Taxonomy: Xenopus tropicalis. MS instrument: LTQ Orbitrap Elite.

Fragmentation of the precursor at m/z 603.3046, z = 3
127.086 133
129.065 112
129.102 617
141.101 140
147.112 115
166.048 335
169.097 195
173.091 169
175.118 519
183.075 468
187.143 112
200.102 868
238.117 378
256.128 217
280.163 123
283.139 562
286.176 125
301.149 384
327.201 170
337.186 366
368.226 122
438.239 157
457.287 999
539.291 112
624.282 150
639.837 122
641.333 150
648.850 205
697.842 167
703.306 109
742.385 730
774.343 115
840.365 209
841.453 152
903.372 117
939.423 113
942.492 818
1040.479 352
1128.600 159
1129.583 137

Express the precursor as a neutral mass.
1806.892 Da, the result of (m/z minus 1.00728) times 3.

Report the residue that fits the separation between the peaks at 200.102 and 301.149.
The residue mass of threonine (T) is 101.048, which matches the gap of 101.047.

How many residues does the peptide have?
Peptide length = 17 residues.

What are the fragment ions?
175.118 y1 +R
457.287 y4 +PGK
624.282 y5 +S[Phospho]
840.365 y7 +TD
939.423 y8 +V
1040.479 y9 +T
697.842 y13^2+
200.102 b2 +AQ
301.149 b3 +T
641.333 y6-98
742.385 y7-98
841.453 y8-98
942.492 y9-98
1128.600 y11-98
648.850 y13-98^2+
183.075 b2-17
283.139 b3-18
141.101 PA-28 internal
169.097 PA internal
238.117 PAS-18 internal
256.128 PAS internal

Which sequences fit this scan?
AQTLPASVTVTDS[Phospho]PGKR (99%)

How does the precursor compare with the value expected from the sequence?
With a calculated m/z of 603.3032, the error comes to +2.4 ppm.

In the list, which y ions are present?
y1, y4, y5, y7, y8, y9 and y13.

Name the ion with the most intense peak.
What appears at m/z 457.287 is y4, namely the last 4 residues (PGKR), charge 1+.

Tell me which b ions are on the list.
b2 and b3.